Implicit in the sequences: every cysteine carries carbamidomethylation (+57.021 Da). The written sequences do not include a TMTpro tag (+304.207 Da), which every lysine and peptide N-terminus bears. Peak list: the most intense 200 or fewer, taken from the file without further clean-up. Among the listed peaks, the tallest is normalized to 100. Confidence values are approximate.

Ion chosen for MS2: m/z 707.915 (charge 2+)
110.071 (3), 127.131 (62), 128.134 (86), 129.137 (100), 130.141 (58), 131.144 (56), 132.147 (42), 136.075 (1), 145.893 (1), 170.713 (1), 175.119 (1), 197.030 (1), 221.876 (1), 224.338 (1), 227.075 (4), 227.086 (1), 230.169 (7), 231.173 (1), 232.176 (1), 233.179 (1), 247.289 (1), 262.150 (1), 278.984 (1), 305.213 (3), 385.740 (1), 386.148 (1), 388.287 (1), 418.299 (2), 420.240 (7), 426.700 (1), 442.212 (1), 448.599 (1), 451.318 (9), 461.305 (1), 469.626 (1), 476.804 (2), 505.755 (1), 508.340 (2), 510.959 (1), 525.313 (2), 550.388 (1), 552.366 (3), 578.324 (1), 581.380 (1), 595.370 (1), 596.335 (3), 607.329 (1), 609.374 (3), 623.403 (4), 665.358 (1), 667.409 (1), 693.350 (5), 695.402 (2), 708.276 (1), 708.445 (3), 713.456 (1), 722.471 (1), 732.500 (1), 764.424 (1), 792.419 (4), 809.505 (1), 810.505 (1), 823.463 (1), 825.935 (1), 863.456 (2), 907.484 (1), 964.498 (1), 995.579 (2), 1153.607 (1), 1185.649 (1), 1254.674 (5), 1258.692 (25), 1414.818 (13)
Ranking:
* DWSVATK: near certain
Modified residues: only the fixed ones
Observed mass: 1413.815 Da
Residues the ladder does not order: none
Ions assigned:
| m/z | ion |
|---|---|
| 129.14 | reporter |
| 128.13 | reporter |
| 127.13 | reporter |
| 130.14 | reporter |
| 131.14 | reporter |
| 132.15 | reporter |
| 1414.82 | parent |
| 451.32 | y1 |
| 420.24 | b1 |
| 693.35 | b3 |
| 792.42 | b4 |
| 623.40 | y3 |
| 305.21 | tag ion |
| 552.37 | y2 |
| 863.46 | b5 |
| 995.58 | y6 |
| 722.47 | y4 |
| 665.36 | a3 |
| 578.32 | a2 |
| 764.42 | a4 |
| 809.51 | y5 |
| 964.50 | b6 |

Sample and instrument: Protein cleavage by trypsin. Spectra from Orbitrap Exploris 480. Charge deconvolution was applied to those fragments whose charge was readable.